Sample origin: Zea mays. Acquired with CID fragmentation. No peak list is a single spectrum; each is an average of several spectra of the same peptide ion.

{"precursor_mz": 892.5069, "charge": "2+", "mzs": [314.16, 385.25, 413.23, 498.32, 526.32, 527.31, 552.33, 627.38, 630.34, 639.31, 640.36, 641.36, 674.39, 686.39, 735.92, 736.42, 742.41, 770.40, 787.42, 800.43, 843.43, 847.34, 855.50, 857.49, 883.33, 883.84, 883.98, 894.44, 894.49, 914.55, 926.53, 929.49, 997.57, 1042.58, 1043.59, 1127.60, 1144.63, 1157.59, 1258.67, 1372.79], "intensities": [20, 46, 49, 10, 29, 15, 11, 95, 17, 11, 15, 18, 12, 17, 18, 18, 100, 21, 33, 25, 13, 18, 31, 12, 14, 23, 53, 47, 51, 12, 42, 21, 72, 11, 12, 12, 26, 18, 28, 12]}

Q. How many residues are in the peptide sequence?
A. Residue count: 16.

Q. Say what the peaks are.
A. 314.16: b3; 385.25: y3; 413.23: b4; 498.32: a5; 526.32: b5; 627.38: y5; 640.36: b6; 686.39: y12²⁺; 735.92: y13²⁺; 736.42: y13²⁺ M+1; 742.41: y6; 770.40: b7-NH3; 787.42: b7; 800.43: y14²⁺; 855.50: y7; 883.98: parent-NH3²⁺; 926.53: y8; 929.49: b9; 997.57: y9; 1042.58: b10; 1043.59: b10 M+1; 1127.60: y10-NH3; 1144.63: y10; 1157.59: b11; 1258.67: y11

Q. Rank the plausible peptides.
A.
* ALEVLNFAALN(deam)NKPIR: 99%

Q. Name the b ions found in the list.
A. b3, b4, b5, b6, b7, b9, b10 and b11.

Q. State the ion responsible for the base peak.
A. It is y6 at m/z 742.41: the last 6 residues (NNKPIR), charge 1+.

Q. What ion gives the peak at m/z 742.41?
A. That's y6 at m/z 742.41, in other words the last 6 residues (NNKPIR), charge 1+.